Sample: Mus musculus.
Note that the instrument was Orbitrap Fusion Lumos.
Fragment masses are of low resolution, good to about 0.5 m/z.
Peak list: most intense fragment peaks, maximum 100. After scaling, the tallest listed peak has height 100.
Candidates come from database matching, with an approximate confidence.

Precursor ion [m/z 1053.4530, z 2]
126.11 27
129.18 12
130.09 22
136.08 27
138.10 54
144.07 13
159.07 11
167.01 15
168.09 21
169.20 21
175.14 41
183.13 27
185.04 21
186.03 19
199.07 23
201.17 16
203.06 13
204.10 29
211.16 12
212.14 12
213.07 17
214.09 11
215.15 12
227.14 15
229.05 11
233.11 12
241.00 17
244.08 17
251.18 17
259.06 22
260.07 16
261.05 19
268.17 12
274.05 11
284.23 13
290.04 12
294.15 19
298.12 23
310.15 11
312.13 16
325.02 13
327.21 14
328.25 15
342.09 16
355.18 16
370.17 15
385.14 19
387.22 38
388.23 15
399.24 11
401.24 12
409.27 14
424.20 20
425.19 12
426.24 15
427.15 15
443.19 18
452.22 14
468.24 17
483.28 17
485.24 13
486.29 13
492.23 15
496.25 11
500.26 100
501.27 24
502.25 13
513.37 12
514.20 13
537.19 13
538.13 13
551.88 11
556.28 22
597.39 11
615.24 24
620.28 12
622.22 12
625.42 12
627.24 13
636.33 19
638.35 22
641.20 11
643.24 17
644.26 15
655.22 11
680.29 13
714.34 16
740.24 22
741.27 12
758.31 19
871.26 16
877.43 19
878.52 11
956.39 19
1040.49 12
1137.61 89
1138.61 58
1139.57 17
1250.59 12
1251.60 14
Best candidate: SDLS[Phospho]EEDLPYYVDLPDR (favoured, 80%); S[Phospho]DLSEEDLPYYVDLPDR (outside chance, 20%)
Species: Mus musculus
Neutral mass: 2104.891 Da
Peak annotations (best match): imm Y 136.08, y1 175.14, b2-H2O 185.04, b2 203.06, y2 290.04, b3-H2O 298.12, y3-NH3 370.17, b4-H3PO4 385.14, y3 387.22, y4-NH3 or b4 483.28, y4 500.26, y4 isotope 501.27, b5-H3PO4 514.20, y5 615.24, b6-H3PO4 643.24, y6 714.34, b6 741.27, b7-H3PO4 758.31, y7 877.43, y7 isotope 878.52, y8 1040.49, y9 1137.61, y9 isotope 1138.61, y10 1250.59